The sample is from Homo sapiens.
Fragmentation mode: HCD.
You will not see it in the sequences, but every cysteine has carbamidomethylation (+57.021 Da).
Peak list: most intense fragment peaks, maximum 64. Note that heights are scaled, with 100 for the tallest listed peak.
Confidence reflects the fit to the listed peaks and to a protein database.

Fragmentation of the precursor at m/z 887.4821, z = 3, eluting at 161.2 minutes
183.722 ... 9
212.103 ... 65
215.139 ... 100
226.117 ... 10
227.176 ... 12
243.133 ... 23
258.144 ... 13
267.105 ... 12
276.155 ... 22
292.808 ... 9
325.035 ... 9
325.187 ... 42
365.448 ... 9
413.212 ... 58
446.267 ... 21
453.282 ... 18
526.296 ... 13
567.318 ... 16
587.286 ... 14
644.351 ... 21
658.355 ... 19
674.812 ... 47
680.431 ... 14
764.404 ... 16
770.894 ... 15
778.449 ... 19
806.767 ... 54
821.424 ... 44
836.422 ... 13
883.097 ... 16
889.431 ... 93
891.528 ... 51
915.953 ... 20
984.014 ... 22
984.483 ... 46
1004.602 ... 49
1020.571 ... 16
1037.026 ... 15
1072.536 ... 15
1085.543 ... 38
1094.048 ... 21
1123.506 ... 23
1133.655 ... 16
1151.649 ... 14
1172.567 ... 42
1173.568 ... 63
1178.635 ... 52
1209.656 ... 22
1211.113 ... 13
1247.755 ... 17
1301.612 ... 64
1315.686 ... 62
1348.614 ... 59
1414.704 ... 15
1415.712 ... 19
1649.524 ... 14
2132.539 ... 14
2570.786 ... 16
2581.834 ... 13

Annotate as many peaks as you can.
276.155 = y2, 413.212 = y3, 526.296 = y4, 764.404 = y6, 821.424 = y7, 984.483 = y8, 1085.543 = y9, 1172.567 = y10, 1301.612 = y11, 1414.704 = y12, 1209.656 = y21^2, 806.767 = y21^3, 243.133 = b2, 567.318 = b5, 1020.571 = b9, 1133.655 = b10, 258.144 = y2-H2O, 215.139 = a2, 325.187 = internal-IPN, 453.282 = internal-PNIK, 1415.712 = y12 M+1

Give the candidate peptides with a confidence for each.
EIPNIKPDILIIESTYGTHIHEK (99%)